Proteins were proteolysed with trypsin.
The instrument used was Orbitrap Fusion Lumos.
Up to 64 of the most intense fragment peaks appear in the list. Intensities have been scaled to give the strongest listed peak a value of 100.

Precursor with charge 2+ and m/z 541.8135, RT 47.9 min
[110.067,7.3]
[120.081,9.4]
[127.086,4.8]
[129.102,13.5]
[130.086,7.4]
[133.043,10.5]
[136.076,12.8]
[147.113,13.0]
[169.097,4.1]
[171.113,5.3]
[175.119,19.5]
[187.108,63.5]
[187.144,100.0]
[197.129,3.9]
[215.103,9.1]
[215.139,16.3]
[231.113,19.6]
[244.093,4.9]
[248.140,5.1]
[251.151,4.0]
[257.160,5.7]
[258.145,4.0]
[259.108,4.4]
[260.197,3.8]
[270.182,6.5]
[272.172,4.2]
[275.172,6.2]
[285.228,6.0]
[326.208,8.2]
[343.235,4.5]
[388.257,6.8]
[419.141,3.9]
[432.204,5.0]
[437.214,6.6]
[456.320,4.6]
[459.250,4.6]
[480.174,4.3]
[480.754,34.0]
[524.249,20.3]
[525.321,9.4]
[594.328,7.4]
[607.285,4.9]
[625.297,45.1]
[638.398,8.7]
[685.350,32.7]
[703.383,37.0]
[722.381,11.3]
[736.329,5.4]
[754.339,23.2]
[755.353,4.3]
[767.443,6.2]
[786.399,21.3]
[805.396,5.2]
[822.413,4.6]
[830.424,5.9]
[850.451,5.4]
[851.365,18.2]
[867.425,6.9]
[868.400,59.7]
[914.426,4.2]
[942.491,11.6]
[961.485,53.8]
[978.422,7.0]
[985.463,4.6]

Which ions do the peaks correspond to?
147.113  y1
275.172  y2
388.257  y3
638.398  y5
767.443  y6
215.139  b2
129.102  y1-H2O
130.086  y1-NH3
257.160  y2-H2O
258.145  y2-NH3
197.129  b2-H2O
187.144  a2

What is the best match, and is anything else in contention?
1) TLTELHLQK [99%]

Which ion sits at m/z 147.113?
The ion at m/z 147.113 is y1, corresponding to the last residue (K), charge 1+.

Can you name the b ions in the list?
b2.

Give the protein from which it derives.
Leucine-rich repeat-containing protein 34 (g.22984, A0A1B6GN70, Cuerna arida), residues 208 to 216.